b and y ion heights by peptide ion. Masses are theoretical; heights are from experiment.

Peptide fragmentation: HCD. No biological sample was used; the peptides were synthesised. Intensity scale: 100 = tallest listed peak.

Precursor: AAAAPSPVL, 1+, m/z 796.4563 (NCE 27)
214.119 9 b3
285.156 16 b4
328.223 44 y3
382.208 4 b5
415.255 4 y4
469.241 15 b6
512.308 100 y5
566.293 1 b7
583.345 16 y6
654.382 4 y7
665.362 15 b8

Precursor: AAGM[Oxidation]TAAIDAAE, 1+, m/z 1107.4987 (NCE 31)
200.103 12 b3
347.138 47 b4
448.186 51 b5
519.223 84 b6
590.260 100 b7
703.344 22 b8
818.371 35 b9

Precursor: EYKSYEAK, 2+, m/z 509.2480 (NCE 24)
147.113 29 y1
218.150 100 y2
293.113 6 b2
363.195 20 y6++
444.727 76 y7++
508.240 9 b4
510.256 13 y4
597.288 64 y5
725.383 53 y6
800.346 38 b6
871.383 8 b7

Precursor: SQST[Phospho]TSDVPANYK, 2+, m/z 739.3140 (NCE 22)
147.113 4 y1
216.098 21 b2
303.130 7 b3
310.176 5 y2
592.309 100 y5
691.377 9 y6
695.798 3 y12++
787.251 7 b7
806.404 7 y7
886.319 22 b8
893.436 30 y8
994.484 10 y9
1175.498 4 y10
1262.530 20 y11

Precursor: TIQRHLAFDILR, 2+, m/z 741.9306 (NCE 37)
175.119 86 y1
215.139 10 b2
288.203 9 y2
343.198 5 b3
375.224 10 b6++
401.287 100 y3
410.743 15 b7++
484.277 4 b8++
492.785 9 y8++
499.299 27 b4
516.314 7 y4
541.791 71 b9++
570.835 5 y9++
598.333 6 b10++
634.865 5 y10++
636.358 11 b5
654.875 2 b11++
663.382 11 y5
691.407 3 y11++
734.420 37 y6
749.442 9 b6
820.479 7 b7
847.504 31 y7
967.547 10 b8
984.562 51 y8
1082.574 80 b9
1195.658 8 b10
1308.742 8 b11